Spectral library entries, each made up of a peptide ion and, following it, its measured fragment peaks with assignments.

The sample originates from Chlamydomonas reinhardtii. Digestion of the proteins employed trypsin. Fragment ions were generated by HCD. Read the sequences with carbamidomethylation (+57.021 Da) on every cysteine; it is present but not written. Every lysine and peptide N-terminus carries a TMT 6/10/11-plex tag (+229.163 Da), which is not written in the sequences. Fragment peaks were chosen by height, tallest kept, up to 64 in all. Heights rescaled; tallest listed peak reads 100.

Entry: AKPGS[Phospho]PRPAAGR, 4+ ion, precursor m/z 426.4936
110.071 <10>
112.086 <11> immonium R-NH3
113.071 <4>
115.086 <4>
158.092 <16> y1-NH3
175.118 <24> y1
185.103 <8>
194.128 <4>
195.112 <8>
230.169 <29> tag ion
236.136 <4> y5++
237.133 <4>
247.196 <3>
252.098 <3>
254.160 <20> PR internal
269.123 <8>
272.170 <3>
280.219 <4>
294.216 <5>
301.205 <4> b1
314.186 <3> y6++
315.738 <12>
317.543 <10>
318.232 <4>
329.735 <22> b2++
362.712 <100> y7++
363.256 <4>
364.264 <10>
371.240 <9>
374.213 <4> y4
376.274 <4>
377.253 <51>
378.908 <9>
386.258 <17>
392.774 <9>
394.733 <3>
401.997 <25> parent-H3PO4++++
402.248 <23> parent-H3PO4++++ M+1
406.500 <18>
406.750 <12>
406.773 <18> b4++
408.257 <3>
428.292 <15>
440.781 <9>
441.282 <50> b5-H3PO4++
450.287 <16>
454.239 <4> y5-NH3
471.265 <68> y5
473.326 <4>
483.287 <11>
483.620 <15>
484.289 <13>
484.319 <4>
485.326 <10>
489.627 <3>
489.959 <4>
490.293 <4>
493.285 <3> PRPAA internal
498.322 <3>
550.302 <3>
599.373 <8>
724.436 <3>
725.433 <3>
951.606 <3>
Chance of being right: 99%